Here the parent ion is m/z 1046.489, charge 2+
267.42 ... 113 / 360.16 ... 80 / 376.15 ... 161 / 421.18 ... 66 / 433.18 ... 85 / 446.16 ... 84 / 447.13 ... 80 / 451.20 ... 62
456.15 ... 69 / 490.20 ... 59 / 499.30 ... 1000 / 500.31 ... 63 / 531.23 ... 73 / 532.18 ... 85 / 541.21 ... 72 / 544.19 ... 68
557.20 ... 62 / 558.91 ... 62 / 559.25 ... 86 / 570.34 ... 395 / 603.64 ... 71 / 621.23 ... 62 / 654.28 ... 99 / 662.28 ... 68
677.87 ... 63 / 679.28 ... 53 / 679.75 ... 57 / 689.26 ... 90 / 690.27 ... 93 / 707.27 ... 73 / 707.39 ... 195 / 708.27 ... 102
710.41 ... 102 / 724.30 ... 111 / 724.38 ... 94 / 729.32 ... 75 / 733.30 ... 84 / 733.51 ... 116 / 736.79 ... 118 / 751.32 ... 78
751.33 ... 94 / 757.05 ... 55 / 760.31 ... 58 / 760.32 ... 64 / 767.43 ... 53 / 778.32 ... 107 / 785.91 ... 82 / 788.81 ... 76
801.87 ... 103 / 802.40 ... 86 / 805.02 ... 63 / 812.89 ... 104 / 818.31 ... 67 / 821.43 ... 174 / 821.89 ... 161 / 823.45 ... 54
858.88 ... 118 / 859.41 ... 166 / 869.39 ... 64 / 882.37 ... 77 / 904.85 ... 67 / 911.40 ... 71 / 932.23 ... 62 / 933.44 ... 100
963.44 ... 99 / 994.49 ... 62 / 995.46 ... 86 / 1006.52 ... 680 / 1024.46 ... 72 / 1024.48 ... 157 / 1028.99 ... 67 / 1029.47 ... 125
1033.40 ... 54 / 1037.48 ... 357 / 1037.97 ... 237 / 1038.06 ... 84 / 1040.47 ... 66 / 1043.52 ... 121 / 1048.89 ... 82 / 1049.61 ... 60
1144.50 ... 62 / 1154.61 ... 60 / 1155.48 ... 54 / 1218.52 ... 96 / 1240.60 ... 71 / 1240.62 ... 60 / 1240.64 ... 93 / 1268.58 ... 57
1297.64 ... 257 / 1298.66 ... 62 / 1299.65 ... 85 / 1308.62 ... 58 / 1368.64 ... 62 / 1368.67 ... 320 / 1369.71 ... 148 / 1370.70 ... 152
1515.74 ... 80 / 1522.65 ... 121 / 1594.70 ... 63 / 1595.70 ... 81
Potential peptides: {"[+57.0215]-GNFGGSFAGSFGGAGGHAPGVAR": "tentative"}
Measured neutral mass: 2090.963 Da
Matched peaks: y5 = 499.30, y12 = 1006.52, y6 = 570.34, p-H2O++ = 1037.48, y16 = 1368.67, y15 = 1297.64, p-NH3++ = 1037.97, y7 = 707.39, y9 = 821.43, b3 = 376.15, y19-NH3++ = 821.89, b17 = 1522.65, b7 = 724.30, b8-NH3 = 778.32, b4 = 433.18, y17 = 1515.74, b7-NH3 = 707.27, y14 = 1240.62, b5 = 490.20

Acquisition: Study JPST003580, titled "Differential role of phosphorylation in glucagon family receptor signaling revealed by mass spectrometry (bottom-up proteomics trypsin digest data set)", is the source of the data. Taxonomy: Homo sapiens. The sample: strain: FreeStyle 293-F; material: cells; treatment: biotinylated GCGR agonist; dose: 1 µM; time: 10 min. Enzyme: trypsin.